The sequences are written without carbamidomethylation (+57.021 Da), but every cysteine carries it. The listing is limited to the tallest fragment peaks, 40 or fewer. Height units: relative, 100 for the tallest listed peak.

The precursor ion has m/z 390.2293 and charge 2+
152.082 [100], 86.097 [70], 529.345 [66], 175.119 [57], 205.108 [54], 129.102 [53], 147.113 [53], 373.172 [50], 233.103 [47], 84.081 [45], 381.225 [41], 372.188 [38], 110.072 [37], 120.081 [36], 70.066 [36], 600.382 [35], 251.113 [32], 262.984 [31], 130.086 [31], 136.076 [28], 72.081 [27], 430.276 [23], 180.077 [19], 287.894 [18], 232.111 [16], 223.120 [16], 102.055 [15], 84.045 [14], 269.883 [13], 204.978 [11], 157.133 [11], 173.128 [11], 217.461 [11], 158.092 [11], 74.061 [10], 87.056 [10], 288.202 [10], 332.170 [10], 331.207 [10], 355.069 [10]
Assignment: [+42.0106]-HAVVVGR
Conf.: 0.85
Also possible: none close
Mass error: -1.2 ppm; Intensity explained: 44%; Cleavages seen: 5 of 6; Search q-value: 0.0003; Taxon: Mus musculus; Precursor neutral mass: 778.444 Da
Fragment assignments:
mz,ion
72.081,imm V
110.072,imm H
152.082,a1+
158.092,y1-NH3+
175.119,y1+
180.077,b1+
223.120,a2+
233.103,b2-H2O+
251.113,b2+
331.207,y3+
332.170,b3-H2O+
381.225,p-H2O++
430.276,y4+
529.345,y5+
600.382,y6+

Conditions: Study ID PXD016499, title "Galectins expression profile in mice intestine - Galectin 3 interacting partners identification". The analysed material came from Mus musculus. Conditions of this sample: strain: C57BL/6; material: jejunum enterocytes. The digestion used trypsin. Precursors were fragmented using HCD.